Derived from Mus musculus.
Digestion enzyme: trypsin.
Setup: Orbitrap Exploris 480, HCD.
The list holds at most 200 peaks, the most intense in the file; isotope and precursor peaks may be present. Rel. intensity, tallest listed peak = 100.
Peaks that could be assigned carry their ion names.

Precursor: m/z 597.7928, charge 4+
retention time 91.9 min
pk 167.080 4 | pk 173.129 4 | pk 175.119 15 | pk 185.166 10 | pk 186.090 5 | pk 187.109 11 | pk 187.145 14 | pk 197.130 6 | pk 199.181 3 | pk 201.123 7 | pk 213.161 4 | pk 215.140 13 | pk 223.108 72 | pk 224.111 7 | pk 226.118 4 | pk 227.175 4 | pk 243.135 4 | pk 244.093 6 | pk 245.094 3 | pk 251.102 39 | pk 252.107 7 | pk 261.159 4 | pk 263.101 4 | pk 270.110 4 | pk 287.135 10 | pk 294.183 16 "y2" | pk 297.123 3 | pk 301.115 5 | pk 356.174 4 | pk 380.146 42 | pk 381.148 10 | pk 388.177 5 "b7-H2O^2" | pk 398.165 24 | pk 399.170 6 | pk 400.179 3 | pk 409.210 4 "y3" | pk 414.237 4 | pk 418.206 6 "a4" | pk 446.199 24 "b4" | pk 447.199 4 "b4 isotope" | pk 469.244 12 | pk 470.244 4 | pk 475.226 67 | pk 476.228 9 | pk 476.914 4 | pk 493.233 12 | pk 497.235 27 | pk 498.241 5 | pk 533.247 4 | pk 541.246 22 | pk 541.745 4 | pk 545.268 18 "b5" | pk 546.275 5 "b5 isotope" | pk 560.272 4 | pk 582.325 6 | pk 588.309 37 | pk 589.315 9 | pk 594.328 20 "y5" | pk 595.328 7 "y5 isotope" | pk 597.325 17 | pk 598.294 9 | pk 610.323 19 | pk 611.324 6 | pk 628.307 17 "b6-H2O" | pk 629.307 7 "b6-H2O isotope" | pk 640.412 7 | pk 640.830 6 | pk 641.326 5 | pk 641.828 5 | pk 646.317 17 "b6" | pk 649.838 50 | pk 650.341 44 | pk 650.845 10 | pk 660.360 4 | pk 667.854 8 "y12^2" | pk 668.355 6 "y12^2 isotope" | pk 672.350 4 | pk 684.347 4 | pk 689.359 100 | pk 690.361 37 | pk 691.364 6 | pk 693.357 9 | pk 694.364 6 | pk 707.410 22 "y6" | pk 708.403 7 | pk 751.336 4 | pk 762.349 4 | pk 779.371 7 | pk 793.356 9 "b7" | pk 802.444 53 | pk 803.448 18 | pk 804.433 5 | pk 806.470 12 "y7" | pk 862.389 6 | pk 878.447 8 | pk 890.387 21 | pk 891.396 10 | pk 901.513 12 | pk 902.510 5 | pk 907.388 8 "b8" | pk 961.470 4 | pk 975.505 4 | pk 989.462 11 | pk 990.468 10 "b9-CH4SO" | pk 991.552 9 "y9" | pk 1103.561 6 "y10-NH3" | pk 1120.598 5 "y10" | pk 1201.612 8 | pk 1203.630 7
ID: SRSDVTM(ox)NFDVENAVLGKDFK, probability 99%
PTMs: oxidation on M7
Calculated mass: 2387.1427 Da
Precursor error: -0.3 ppm
Intensity explained: 18%
Cleavages seen: 13 of 20
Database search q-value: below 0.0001
Taxon: Mus musculus
Measured neutral mass: 2387.142 Da
Residues the ladder does not order: S1-D4, D10-V11, N13-A14, G17-K18, F20-K21